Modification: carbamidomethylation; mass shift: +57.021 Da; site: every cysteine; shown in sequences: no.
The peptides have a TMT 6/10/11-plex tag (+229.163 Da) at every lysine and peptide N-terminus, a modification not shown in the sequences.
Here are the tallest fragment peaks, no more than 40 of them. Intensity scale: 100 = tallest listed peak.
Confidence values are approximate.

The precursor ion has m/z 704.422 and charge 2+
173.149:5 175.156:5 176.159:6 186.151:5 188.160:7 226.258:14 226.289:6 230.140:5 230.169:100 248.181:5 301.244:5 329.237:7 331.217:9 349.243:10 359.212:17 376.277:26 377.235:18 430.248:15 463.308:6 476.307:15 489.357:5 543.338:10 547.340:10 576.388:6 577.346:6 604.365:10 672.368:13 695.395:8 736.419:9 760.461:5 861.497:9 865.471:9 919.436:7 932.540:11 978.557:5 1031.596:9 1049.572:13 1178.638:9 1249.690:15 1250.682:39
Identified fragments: [(376.28, "y1"), (463.31, "y2"), (577.35, "y3"), (861.50, "y7"), (932.54, "y8"), (1031.60, "y9"), (377.24, "b1"), (476.31, "b2"), (547.34, "b3"), (604.37, "b4"), (760.46, "b6"), (349.24, "a1"), (230.17, "whole tag")]
Potential peptides:
#1 FVAGVGANSK, confident
PTMs: only the fixed ones
Formula: C58[13C]8H108N14[15N]2O17
Theoretical neutral mass: 1406.8287 Da
Matched intensity: 47%
Bonds covered: 8 of 9
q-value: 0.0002
From protein: GTP-binding protein 10 (GTPBP10, A4D1E9)
Residues: 67-76
Taxon: Homo sapiens
Order taken from the database: V5-G6

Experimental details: Species: Homo sapiens. Sample conditions: strain: SaOS-2; material: osteosarcoma cells; tmt mix: MST4 overexpression and empty vector control, three replicates each. Digest: trypsin. The peptide ions were fragmented by HCD; the mass spectrometer was Orbitrap Fusion.